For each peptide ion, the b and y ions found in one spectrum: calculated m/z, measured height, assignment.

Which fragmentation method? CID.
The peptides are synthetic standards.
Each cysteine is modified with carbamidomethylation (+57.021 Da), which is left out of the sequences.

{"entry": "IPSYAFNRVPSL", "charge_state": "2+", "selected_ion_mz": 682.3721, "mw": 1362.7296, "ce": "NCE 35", "peakList": {"211.144": [2, "b2"], "219.134": [3, "y2"], "298.176": [5, "b3"], "316.187": [50, "y3"], "415.255": [7, "y4"], "416.737": [2, "y7 2+"], "461.239": [4, "b4"], "475.248": [5, "b8 2+"], "524.782": [14, "b9 2+"], "532.277": [6, "b5"], "571.356": [10, "y5"], "573.309": [6, "b10 2+"], "577.304": [2, "y10 2+"], "616.825": [15, "b11 2+"], "625.830": [64, "y11 2+"], "685.399": [3, "y6"], "793.388": [3, "b7"], "832.468": [38, "y7"], "903.505": [35, "y8"], "949.489": [10, "b8"], "1048.557": [100, "b9"], "1066.568": [12, "y9"], "1153.600": [24, "y10"], "1250.653": [4, "y11"]}}

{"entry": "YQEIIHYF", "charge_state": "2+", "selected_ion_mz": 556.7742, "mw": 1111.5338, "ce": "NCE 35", "peakList": {"166.086": [17, "y1"], "290.150": [3, "y4 2+"], "292.129": [52, "b2"], "329.150": [44, "y2"], "392.703": [6, "b6 2+"], "411.213": [5, "y6 2+"], "421.172": [14, "b3"], "466.208": [48, "y3"], "474.235": [84, "b7 2+"], "475.243": [22, "y7 2+"], "534.256": [97, "b4"], "579.293": [23, "y4"], "647.340": [11, "b5"], "692.377": [20, "y5"], "784.399": [25, "b6"], "821.419": [100, "y6"], "947.462": [22, "b7"], "949.478": [3, "y7"]}}

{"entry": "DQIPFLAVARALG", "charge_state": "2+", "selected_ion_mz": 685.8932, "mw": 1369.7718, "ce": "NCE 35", "peakList": {"244.093": [19, "b2"], "329.206": [2, "y7 2+"], "357.177": [19, "b3"], "416.262": [9, "y4"], "454.230": [1, "b4"], "487.299": [12, "y5"], "507.808": [9, "y10 2+"], "556.317": [10, "b10 2+"], "564.350": [7, "y11 2+"], "586.367": [13, "y6"], "591.835": [89, "b11 2+"], "601.298": [3, "b5"], "628.380": [4, "y12 2+"], "648.377": [100, "b12 2+"], "657.404": [22, "y7"], "714.382": [7, "b6"], "770.488": [4, "y8"], "785.419": [7, "b7"], "884.488": [10, "b8"], "917.557": [2, "y9"], "955.525": [8, "b9"], "1014.609": [71, "y10"], "1111.626": [6, "b10"], "1127.693": [4, "y11"], "1182.663": [13, "b11"]}}

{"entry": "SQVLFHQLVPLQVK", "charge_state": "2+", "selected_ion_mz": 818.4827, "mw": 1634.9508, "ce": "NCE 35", "peakList": {"246.181": [1, "y2"], "315.166": [6, "b3"], "374.240": [2, "y3"], "428.250": [2, "b4"], "487.324": [2, "y4"], "526.798": [2, "b9 2+"], "531.327": [6, "y9 2+"], "575.319": [4, "b5"], "584.377": [89, "y5"], "604.861": [4, "y10 2+"], "661.403": [8, "y11 2+"], "683.445": [16, "y6"], "695.896": [4, "b12 2+"], "710.937": [12, "y12 2+"], "712.378": [11, "b6"], "745.430": [4, "b13 2+"], "796.529": [16, "y7"], "840.436": [12, "b7"], "924.588": [15, "y8"], "953.520": [22, "b8"], "1052.589": [100, "b9"], "1061.647": [32, "y9"], "1149.641": [1, "b10"], "1208.715": [16, "y10"], "1262.726": [6, "b11"], "1321.799": [6, "y11"], "1390.784": [6, "b12"], "1420.867": [2, "y12"], "1489.853": [4, "b13"]}}

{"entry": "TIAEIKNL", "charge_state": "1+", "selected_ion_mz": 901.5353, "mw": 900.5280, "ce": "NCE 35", "peakList": {"286.176": [8, "b3"], "374.240": [39, "y3"], "415.219": [64, "b4"], "487.324": [33, "y4"], "528.303": [69, "b5"], "616.366": [14, "y5"], "656.398": [24, "b6"], "687.404": [43, "y6"], "770.441": [100, "b7"]}}